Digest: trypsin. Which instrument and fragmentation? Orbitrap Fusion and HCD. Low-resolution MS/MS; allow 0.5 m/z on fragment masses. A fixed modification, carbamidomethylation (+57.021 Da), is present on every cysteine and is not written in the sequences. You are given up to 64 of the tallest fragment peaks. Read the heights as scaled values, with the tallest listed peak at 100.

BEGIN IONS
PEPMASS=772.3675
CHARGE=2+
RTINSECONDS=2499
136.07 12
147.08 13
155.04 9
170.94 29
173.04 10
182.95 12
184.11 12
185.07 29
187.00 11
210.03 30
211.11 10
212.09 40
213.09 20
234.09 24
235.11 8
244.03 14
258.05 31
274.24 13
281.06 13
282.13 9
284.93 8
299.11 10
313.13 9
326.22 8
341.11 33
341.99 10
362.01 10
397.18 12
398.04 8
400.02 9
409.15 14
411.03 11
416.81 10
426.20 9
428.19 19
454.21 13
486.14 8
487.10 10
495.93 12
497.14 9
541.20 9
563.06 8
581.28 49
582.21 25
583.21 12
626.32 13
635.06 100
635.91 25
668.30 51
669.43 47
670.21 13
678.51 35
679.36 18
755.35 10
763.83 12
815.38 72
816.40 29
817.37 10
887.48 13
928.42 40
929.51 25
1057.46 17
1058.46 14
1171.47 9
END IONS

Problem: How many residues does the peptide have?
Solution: 14 residues.

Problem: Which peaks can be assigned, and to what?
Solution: 136.07 -> imm(Y); 147.08 -> y1; 234.09 -> y2; 258.05 -> b3-H2O; 397.18 -> y3; 487.10 -> b5; 581.28 -> y5; 582.21 -> y5 isotope; 635.06 -> y11 2+; 668.30 -> y6; 678.51 -> y12 2+; 815.38 -> y7; 816.40 -> y7 isotope; 928.42 -> y8; 929.51 -> y8 isotope; 1057.46 -> y9; 1058.46 -> y9 isotope; 1171.47 -> y10

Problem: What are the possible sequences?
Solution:
* STSPNEIFSPSYSK, probability 0.99

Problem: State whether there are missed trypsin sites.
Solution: No, none.

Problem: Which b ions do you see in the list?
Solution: b5.

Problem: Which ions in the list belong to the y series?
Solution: y1, y2, y3, y5, y6, y7, y8, y9, y10, y11 and y12.